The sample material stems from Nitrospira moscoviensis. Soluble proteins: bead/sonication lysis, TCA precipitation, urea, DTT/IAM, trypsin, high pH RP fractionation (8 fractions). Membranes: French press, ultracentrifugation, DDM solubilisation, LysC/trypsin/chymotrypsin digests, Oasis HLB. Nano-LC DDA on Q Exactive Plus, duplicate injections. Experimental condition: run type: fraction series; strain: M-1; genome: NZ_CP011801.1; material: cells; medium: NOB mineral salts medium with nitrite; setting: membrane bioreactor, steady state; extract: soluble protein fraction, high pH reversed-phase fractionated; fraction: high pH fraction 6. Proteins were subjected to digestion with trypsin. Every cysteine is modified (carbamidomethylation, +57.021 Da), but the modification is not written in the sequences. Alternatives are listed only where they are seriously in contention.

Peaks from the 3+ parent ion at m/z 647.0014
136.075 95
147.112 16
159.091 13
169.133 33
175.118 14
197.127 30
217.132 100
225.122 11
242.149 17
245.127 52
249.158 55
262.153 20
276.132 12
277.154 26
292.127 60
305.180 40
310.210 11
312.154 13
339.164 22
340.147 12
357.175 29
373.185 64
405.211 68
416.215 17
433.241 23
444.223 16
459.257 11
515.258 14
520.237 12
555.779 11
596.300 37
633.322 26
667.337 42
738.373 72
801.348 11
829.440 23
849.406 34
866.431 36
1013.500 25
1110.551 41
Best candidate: LYQIDPVPFQAAYQSAK (prob. 99%)
PTMs: none
Molecular formula: C91H135N21O26
Monoisotopic mass: 1937.9887 Da
Error: -3.3 ppm
Intensity explained: 90%
Protein's organism: Nitrospira moscoviensis
Order not shown by the fragments: L1-Y2, I4-D5, P6-V7, S15-A16
Fragment annotation: 136.075 is imm Y, 147.112 is y1, 169.133 is internal PV-CO, 197.127 is internal PV, 217.132 is internal PF-CO, 242.149 is internal QI, 245.127 is internal PF, 249.158 is a2, 276.132 is internal FQ, 277.154 is b2, 292.127 is internal YQ, 305.180 is y3, 312.154 is internal DPV, 357.175 is internal QID, 373.185 is internal PFQ, 405.211 is b3, 416.215 is y4-NH3, 433.241 is y4, 444.223 is internal PFQA, 515.258 is internal PFQAA, 520.237 is internal YQID, 555.779 is y10²⁺, 596.300 is y5, 633.322 is b5, 667.337 is y6, 738.373 is y7, 829.440 is b7, 849.406 is y8-NH3, 866.431 is y8, 1013.500 is y9, 1110.551 is y10